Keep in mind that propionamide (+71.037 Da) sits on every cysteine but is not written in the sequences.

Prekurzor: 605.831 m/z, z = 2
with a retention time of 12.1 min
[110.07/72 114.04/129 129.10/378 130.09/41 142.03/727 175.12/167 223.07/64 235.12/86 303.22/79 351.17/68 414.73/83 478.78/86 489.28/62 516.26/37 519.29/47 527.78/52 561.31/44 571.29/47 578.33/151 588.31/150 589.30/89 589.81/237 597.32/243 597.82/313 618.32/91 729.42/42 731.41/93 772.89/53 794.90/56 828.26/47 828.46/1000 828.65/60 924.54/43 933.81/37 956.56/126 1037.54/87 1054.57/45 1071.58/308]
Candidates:
1. (ac)-PDKPIEGEKR | 99%
Modifications: acetylation on the N-terminus | Formula: C52H87N15O18 | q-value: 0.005 | Residues whose order the peaks leave open: G7-E8
Fragment annotation:
y1: 175.12
y2: 303.22
y7++: 414.73
y8++: 478.78
y4: 489.28
y9-NH3++: 527.78
parent-NH3++: 597.32
parent-NH3++ iso1: 597.82
y5: 618.32
y6: 731.41
y7: 828.46
y8: 956.56
y9: 1071.58

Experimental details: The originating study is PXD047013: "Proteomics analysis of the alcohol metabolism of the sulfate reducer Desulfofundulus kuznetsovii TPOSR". The sample was sourced from Desulfofundulus sp. TPOSR. Experimental condition: strain: TPOSR (DSM 110707); genome: GCF_011393055.1; material: cells; treatment: lactate (20 mM) as electron donor; time: mid-exponential phase. Peptides were produced with trypsin as the protease. Setup: Orbitrap Exploris 480, HCD.